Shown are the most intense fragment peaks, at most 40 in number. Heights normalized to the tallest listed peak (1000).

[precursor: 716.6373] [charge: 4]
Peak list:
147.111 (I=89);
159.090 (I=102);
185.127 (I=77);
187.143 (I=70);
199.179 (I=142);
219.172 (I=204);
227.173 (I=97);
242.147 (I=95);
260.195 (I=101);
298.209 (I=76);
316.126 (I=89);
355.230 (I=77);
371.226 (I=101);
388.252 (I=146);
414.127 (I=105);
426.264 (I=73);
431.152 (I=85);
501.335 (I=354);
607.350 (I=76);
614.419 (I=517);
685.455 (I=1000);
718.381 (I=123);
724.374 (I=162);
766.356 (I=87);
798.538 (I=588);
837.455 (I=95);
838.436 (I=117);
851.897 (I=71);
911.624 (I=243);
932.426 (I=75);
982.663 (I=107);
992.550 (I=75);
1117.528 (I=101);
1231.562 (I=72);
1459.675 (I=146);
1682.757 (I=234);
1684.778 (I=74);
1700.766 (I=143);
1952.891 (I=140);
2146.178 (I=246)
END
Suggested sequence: WEDPGKQLYNVEATSYALLALLQLK
Posterior probability: 0.99
Other candidates: n/a
Modified residues: none
Monoisotopic mass: 2862.5167 Da
Precursor mass error: +1.2 ppm
Explained intensity: 72%
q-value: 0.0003
Protein match: Complement C3 (C3, P01024)
Species: Homo sapiens
Measured neutral mass: 2862.520 Da
Stretches of unproven order: W1-E2, P4-Y9, V11-E12, A13-Y16
Annotated peaks: y1 = 147.111 | W immonium = 159.090 | internal AL = 185.127 | internal LL-CO = 199.179 | internal LL = 227.173 | internal QL = 242.147 | y2 = 260.195 | internal ALL = 298.209 | b2 = 316.126 | internal LLQ = 355.230 | y3-NH3 = 371.226 | y3 = 388.252 | b3 = 431.152 | y4 = 501.335 | y5 = 614.419 | y6 = 685.455 | y7 = 798.538 | y8 = 911.624 | b16-H2O^2 = 932.426 | y9 = 982.663 | b9 = 1117.528 | b10 = 1231.562 | b12 = 1459.675 | b15-H2O = 1700.766 | b17 = 1952.891

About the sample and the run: This sample is of Homo sapiens origin. Sample details: material: kidney glomeruli (laser-microdissected, FFPE biopsy); clinical group: membranous nephropathy. The enzyme used for digestion was trypsin. The mass spectrometer used for acquisition was Q Exactive.